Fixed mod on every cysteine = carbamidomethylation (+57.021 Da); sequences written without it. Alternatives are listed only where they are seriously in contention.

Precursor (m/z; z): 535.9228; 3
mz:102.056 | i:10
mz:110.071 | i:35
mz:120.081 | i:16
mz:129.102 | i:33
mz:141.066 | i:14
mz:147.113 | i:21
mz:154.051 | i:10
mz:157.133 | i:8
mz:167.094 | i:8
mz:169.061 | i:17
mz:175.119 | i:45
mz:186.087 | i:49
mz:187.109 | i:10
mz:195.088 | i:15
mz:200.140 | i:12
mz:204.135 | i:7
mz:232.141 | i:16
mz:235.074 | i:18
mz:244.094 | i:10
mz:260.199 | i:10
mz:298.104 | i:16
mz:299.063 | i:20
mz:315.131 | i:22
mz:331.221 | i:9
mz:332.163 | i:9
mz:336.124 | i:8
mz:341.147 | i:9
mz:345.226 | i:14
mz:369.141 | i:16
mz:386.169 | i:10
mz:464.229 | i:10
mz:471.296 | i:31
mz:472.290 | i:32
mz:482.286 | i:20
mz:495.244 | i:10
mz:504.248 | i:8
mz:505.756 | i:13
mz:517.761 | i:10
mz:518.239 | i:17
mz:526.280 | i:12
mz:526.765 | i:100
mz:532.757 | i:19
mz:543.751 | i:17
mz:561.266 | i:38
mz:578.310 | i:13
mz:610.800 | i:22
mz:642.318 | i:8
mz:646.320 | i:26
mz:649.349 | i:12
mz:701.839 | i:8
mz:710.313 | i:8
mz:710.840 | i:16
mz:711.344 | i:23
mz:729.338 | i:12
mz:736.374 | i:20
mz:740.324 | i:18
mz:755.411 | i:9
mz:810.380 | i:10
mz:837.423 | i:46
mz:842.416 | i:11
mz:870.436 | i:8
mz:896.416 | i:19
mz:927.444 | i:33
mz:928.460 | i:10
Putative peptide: ANEAVGHGDCIHIGR
Estimated confidence: confident
Formula: C65H104N24O22S; Error: -0.7 ppm; Bonds covered: 12 of 14; Measured neutral mass: 1604.747 Da; Residues whose order the peaks leave open: A1-N2, C10-I11
Peak annotations: 175.119: y1, 232.141: y2, 345.226: y3, 482.286: y4, 755.411: y6, 870.436: y7, 927.444: y8, 464.229: y8²⁺, 532.757: y9²⁺, 561.266: y10²⁺, 610.800: y11²⁺, 646.320: y12²⁺, 710.840: y13²⁺, 186.087: b2, 315.131: b3, 386.169: b4, 701.839: y13-H2O²⁺, 169.061: b2-NH3, 298.104: b3-NH3, 369.141: b4-NH3, 102.056: Imm-E, 110.071: Imm-H, 711.344: y13²⁺ isotope
Another precursor seems to contribute: SM[+15.9949]TSAAAFNR, charge 2, m/z 536.25; its peaks: 235.074: b2, 336.124: b3, 578.310: y5, 736.374: y7, 837.423: y8

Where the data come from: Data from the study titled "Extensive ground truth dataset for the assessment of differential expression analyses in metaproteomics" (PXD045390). Protease for the digest: trypsin. MS/MS on Orbitrap Exploris 480, fragmentation by HCD.